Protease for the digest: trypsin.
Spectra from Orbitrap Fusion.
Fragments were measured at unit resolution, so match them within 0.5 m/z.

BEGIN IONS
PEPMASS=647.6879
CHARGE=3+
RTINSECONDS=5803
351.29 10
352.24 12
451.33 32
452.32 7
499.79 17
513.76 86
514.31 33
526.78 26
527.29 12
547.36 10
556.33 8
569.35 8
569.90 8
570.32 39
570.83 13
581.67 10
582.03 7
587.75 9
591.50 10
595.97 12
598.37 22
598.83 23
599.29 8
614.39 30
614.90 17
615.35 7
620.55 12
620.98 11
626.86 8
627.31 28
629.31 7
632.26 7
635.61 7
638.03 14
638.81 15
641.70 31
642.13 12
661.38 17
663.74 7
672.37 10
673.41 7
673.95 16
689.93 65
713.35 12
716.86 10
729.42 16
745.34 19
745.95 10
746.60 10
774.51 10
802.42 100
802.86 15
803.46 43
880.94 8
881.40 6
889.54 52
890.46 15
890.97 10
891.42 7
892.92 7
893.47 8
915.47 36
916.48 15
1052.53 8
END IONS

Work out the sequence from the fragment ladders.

The uncharged mass of the precursor at m/z 647.6879 (3+) is 1940.042 Da.

y ions: C-terminus first, starting mass water plus a proton (19.018):
y? 451.33: +432.31 = a gap consistent with K(+304.21)
y? 598.37: +147.04 = F
y? 745.34: +146.97 = F
y? 802.42: +57.08 = G
y? 915.47: +113.05 = L/I
y? 1052.53: +137.06 = H
Subtracting the last y ion from MH+: 888.52 = a gap, not read here

Start at 1.007 (a proton) and follow the b series from the N-terminus:
b2 547.36: +546.35 = tentatively E + L/I, or N + Q, after taking off the terminal +304.21, order unknown
b3 661.38: +114.02 = N
b4 774.51: +113.13 = L/I
b5 889.54: +115.03 = D

From these steps alone: [546.35 Da]NLDHLGFF[432.31 Da]. L stands for leucine or isoleucine, which have the same mass.

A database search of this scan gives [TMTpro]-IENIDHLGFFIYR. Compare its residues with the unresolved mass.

The gap of 546.35 is [TMTpro]-IE, calculated 546.334.
The gap of 432.31 is IYR, calculated 432.249.
Total: 1940.048 Da calculated, 1940.042 Da from the precursor.

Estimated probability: 0.99
Matched peaks: 802.42 (y6+) | 513.76 (b6++) | 889.54 (b5+) | 570.32 (b7++) | 915.47 (y7+) | 451.33 (y3+) | 641.70 (parent-H2O+++) | 526.78 (y8++) | 598.83 (b8++) | 598.37 (y4+) | 745.34 (y5+) | 661.38 (b3+) | 916.48 (y7+ M+1) | 890.46 (b5+ M+1) | 774.51 (b4+) | 547.36 (b2+) | 745.95 (b10++) | 672.37 (b9++) | 1052.53 (y8+) | 452.32 (y3+ M+1)